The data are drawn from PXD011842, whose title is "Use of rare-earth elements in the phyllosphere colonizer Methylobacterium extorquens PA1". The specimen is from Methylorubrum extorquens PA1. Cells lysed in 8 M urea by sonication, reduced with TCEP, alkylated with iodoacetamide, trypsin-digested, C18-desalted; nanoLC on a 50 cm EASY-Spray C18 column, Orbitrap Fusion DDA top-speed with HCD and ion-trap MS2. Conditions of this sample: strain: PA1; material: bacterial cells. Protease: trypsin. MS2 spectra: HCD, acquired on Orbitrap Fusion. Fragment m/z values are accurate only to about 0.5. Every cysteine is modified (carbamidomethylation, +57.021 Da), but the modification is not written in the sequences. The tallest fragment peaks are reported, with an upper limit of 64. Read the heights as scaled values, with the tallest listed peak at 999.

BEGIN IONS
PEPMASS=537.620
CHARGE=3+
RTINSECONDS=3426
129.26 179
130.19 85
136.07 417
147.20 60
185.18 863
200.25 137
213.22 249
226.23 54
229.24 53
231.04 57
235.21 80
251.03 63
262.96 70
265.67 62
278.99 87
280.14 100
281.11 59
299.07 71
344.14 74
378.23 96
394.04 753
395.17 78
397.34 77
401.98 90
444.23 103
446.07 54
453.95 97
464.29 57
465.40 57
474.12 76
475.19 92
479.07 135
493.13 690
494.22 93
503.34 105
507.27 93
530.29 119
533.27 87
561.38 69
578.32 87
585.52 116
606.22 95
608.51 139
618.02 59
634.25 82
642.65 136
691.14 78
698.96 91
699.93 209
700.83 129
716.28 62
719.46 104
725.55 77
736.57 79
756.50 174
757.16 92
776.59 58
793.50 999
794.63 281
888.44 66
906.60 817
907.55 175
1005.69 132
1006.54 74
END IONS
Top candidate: VLDDYVIGQDFAKK (confident, 99%)
Chemical formula: C74H115N17O23; Intensity explained: 52%; Cleavages seen: 9 of 13; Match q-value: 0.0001; Order not shown by the fragments: D4-Y5, D10-K13
Peak assignments: y7 793.50, a2 185.18, y8 906.60, immonium Y 136.07, y7 M+1 794.63, b2 213.22, y12++ 699.93, y8 M+1 907.55, y13++ 756.50, y5 608.51, y11++ 642.65, y9 1005.69, y9++ 503.34, y6-NH3 719.46, y8++ 453.95, b5 606.22, a5 578.32, y6 736.57, y7++ 397.34, y9 M+1 1006.54, y1 147.20